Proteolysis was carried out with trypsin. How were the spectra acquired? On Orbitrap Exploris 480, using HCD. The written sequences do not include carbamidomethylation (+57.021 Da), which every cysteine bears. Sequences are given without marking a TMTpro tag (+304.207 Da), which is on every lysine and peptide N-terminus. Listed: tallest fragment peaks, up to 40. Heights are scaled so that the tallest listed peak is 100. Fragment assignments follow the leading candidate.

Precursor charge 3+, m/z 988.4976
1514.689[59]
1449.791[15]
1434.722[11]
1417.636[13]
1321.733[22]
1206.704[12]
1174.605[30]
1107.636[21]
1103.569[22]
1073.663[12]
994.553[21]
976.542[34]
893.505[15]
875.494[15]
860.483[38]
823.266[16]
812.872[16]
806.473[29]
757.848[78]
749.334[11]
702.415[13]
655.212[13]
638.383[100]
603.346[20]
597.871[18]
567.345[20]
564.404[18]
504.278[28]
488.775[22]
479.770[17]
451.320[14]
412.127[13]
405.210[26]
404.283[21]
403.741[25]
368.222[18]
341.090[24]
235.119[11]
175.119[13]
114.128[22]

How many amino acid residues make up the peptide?
It contains 24 residues.

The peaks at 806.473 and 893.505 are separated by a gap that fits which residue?
The residue mass of serine (S) is 87.032, which matches the gap of 87.032.

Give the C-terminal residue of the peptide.
It is arginine (R).

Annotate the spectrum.
175.119: y1
405.210: y3
504.278: y4
603.346: y5
702.415: y6
860.483: y8
1103.569: y10
1174.605: y11
1417.636: y12
1514.689: y13
757.848: y13²⁺
404.283: b1
567.345: b2
638.383: b3
806.473: b5
893.505: b6
994.553: b7
1107.636: b8
1206.704: b9
1321.733: b10
1449.791: b11
749.334: y13-NH3²⁺
812.872: y14-H2O²⁺
875.494: b6-H2O
976.542: b7-H2O
341.090: internal-PY[Phospho]
412.127: internal-PY[Phospho]A
655.212: internal-PY[Phospho]ANE

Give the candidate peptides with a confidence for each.
VYAPASTLVDQPY[Phospho]ANEGTVVVTER
ID confidence: high